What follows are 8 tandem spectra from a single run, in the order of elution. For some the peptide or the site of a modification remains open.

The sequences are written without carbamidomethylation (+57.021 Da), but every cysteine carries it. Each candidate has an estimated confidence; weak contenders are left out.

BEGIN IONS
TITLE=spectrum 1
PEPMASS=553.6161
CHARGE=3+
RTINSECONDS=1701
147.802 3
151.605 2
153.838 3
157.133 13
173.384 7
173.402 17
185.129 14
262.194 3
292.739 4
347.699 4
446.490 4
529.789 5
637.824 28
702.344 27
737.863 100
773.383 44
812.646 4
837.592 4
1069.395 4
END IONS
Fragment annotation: a2 = 157.133, b2 = 185.129, y9++ = 529.789, y11++ = 637.824, y12++ = 702.344, y13++ = 737.863, y14++ = 773.383
Sequence: LAAESELEEGRQ(+0.98)VAR (80%)

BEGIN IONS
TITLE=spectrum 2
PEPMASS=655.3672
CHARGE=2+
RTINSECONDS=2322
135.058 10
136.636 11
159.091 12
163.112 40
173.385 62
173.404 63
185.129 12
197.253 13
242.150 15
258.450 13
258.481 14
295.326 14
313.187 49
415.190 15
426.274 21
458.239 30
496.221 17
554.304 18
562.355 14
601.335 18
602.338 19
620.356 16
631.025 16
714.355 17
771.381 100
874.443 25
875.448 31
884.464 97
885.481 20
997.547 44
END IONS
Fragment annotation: b2 = 185.129, int. IQ = 242.150, b3 = 313.187, b4 = 426.274, y6 = 714.355, y7 = 771.381, y8 = 884.464, y9 = 997.547
Sequence: AIQILGGYGYVR (90%)

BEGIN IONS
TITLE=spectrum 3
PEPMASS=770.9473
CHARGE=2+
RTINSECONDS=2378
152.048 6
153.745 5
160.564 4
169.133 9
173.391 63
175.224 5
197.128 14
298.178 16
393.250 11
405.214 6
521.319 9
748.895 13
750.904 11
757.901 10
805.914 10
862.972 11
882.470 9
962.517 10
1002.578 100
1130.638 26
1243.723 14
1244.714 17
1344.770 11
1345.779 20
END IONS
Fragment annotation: a2 = 169.133, b2 = 197.128, b3 = 298.178, b4-H2O = 393.250, y8 = 1002.578, y9 = 1130.638, y10 = 1243.723, y11 = 1344.770
Sequence: PVTLQPQYNLLVR (90%)

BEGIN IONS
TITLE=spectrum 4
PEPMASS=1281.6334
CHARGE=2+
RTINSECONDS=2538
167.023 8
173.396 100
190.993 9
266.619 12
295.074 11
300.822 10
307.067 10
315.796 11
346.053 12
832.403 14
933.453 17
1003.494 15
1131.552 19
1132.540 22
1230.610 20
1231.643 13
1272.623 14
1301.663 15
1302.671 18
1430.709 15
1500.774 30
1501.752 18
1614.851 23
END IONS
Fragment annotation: y9 = 1003.494, y10 = 1131.552, y11 = 1230.610, p-H2O++ = 1272.623, y12 = 1301.663, y12 isotope = 1302.671, y14 = 1500.774
Sequence: SAEAFGTGEVLAQAVQATHSFNQAK (60%)

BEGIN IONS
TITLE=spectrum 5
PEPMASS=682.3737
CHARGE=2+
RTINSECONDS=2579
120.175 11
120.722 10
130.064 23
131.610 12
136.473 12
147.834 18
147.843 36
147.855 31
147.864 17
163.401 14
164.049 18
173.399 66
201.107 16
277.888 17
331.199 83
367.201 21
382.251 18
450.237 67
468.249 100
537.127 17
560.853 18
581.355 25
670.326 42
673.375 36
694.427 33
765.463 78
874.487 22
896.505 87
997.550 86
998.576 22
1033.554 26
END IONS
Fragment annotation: y3 = 331.199, b4 = 367.201, b5-H2O = 450.237, b5 = 468.249, b7 = 670.326, p-H2O++ = 673.375, y6 = 694.427, y7 = 765.463, b9 = 896.505, y9 = 997.550, b10 = 1033.554
Sequence: VN(-17.03)GLTMAILHPSK (70%)

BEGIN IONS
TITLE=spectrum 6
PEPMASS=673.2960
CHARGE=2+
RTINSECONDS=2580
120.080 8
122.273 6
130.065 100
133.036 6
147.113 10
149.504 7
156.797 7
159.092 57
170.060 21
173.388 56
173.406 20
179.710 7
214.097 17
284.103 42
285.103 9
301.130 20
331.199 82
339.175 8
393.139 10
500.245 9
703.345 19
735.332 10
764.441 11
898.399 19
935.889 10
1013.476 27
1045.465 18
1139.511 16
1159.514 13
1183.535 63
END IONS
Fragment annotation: immonium F = 120.080, y1 = 147.113, immonium W = 159.092, b2-NH3 = 284.103, b2 = 301.130, y3 = 331.199, y6 = 735.332, y7 = 898.399, y8 = 1045.465, y9 = 1159.514
Sequence: WNFYDAW(+31.99)PSK (80%)

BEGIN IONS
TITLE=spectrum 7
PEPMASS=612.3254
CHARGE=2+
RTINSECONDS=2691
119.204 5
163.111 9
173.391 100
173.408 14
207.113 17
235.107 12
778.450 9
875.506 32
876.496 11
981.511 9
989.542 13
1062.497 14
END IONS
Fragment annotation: a2 = 207.113, b2 = 235.107, y6 = 778.450, y7 = 875.506, y8 = 989.542
Sequence: SFNPTELIFR (90%)

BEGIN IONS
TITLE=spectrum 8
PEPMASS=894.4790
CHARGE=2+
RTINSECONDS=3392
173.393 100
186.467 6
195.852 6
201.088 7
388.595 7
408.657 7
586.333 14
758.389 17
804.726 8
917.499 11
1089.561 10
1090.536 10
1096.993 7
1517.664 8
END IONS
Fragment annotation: y2-H2O = 201.088, b5 = 586.333, y7 = 758.389, y10 = 1089.561
Sequence: ILMLDIPYAPSELIEA (60%)

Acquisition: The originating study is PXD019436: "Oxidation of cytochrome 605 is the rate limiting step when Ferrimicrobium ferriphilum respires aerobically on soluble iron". The sample was prepared from Ferrimicrobium acidiphilum DSM 19497. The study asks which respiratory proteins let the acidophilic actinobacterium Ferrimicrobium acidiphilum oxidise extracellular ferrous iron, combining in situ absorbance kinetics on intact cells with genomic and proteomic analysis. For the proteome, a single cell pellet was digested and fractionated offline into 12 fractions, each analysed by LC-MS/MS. Sample conditions: run type: fraction series; strain: DSM 19497; material: cells; fraction: basic reverse phase fraction 02. The enzyme used for digestion was trypsin. The instrument was Orbitrap Fusion, and the fragmentation method was HCD.